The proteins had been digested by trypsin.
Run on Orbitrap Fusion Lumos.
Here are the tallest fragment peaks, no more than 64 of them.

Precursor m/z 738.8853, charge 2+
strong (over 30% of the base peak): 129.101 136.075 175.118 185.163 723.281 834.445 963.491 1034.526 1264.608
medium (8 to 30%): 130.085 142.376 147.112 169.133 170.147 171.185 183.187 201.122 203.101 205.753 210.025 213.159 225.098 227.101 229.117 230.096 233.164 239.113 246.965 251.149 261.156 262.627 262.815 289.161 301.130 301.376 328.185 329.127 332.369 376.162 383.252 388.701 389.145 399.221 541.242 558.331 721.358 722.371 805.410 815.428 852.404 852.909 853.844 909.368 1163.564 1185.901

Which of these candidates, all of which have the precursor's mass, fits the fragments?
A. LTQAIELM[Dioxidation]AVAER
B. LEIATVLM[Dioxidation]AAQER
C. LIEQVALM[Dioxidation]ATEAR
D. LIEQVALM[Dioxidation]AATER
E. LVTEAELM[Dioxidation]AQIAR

Choice E, LVTEAELM[Dioxidation]AQIAR.

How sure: fairly high
Peak assignments:
- 175.118: y1
- 185.163: a2
- 213.159: b2
- 558.331: y5
- 721.358: y6
- 834.445: y7
- 963.491: y8
- 1034.526: y9
- 1163.564: y10
- 1264.608: y11